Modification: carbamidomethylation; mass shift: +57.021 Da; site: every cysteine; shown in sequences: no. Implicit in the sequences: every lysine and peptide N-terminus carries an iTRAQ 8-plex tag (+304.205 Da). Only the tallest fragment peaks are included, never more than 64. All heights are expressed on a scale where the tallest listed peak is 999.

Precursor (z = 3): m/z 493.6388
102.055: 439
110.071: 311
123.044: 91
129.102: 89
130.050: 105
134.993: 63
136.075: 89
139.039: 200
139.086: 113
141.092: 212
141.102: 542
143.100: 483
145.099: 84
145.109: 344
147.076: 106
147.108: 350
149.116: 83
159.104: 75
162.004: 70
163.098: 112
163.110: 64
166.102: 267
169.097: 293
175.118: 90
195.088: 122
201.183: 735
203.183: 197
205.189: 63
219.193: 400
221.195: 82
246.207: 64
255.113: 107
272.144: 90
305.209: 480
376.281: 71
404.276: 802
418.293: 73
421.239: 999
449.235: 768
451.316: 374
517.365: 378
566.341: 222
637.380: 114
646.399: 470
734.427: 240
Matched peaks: E immonium 102.055; intact tag 305.209; a(1) 376.281; b(1) 404.276; b(2) 517.365; y(2) 566.341; y(3) 637.380; b(3) 646.399; y(4) 734.427
Assignment: VIEVPAKD - 0.99
PTMs: only the fixed ones; Calculated mass: 1477.8966 Da; Share of listed intensity explained: 28%; Bond coverage: 6 of 7; Protein: Inactive selenide, water dikinase-like protein (Sps1, O18373); Protein positions: 391-398; Measured neutral mass: 1477.895 Da

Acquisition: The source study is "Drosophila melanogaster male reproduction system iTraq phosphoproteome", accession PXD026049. Taxonomy: Drosophila melanogaster. Sample details: material: male reproductive system (testis, accessory gland, ejaculatory duct, ejaculatory bulb); extract: TiO2 phosphopeptide enrichment; mixed conditions: Wolbachia wMel-infected and uninfected males, 3 replicates each. Protein cleavage by trypsin. Fragmentation: HCD; instrument: Q Exactive HF.